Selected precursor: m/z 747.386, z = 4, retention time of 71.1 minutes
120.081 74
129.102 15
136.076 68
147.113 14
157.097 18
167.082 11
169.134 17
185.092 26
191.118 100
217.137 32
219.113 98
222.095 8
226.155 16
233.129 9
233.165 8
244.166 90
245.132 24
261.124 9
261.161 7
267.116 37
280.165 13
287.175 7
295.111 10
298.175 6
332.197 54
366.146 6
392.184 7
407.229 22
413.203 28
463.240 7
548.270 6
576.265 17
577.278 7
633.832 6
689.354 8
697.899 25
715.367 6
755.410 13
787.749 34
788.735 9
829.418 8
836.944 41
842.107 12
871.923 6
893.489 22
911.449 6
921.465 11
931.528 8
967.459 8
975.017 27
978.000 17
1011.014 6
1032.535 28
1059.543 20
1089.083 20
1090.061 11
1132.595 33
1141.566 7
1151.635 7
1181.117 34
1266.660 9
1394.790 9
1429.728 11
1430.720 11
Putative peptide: AFLMYPSLDYIYDGLHRPSQVLYPK (secure)
Modified residues: none
Monoisotopic mass: 2985.5099 Da
Bonds covered: 16 of 24
Observed mass: 2985.515 Da
Order not shown by the fragments: A1-F2, G14-R17, P18-L22
Labelled peaks:
- 191.118: a2
- 219.113: b2
- 244.166: y2
- 120.081: immonium F
- 136.076: immonium Y
- 332.197: b3
- 836.944: y14(2+)
- 267.116: MY-CO internal
- 1181.117: y20(2+)
- 787.749: y20(3+)
- 1132.595: y19(2+)
- 217.137: LM-CO internal
- 413.203: PSLD internal
- 1032.535: y17(2+)
- 975.017: y16(2+)
- 185.092: PS internal
- 697.899: y12(2+)
- 245.132: LM internal
- 893.489: y15(2+)
- 407.229: y3
- 1089.083: y18(2+)
- 157.097: PS-CO internal
- 576.265: PSLDY internal
- 226.155: y2-H2O
- 129.102: y1-H2O
- 147.113: y1
- 755.410: y13(2+)
- 280.165: PSL-H2O internal
- 842.107: y21(3+)
- 167.082: PS-H2O internal
- 295.111: MY internal
- 261.124: YP internal
- 1394.790: y12
- 233.129: YP-CO internal
- 233.165: FL-CO internal
- 689.354: PSLDYI internal
- 931.528: y8
- 463.240: b4
- 261.161: FL internal
- 392.184: LDY internal
- 298.175: PSL internal

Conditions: Sample conditions: organism: Metallosphaera javensis; material: whole cells; treatment: none (host monoculture). The protein sample was treated with trypsin for digestion. Tandem mass spectra were obtained on Orbitrap Exploris 480 by means of HCD fragmentation.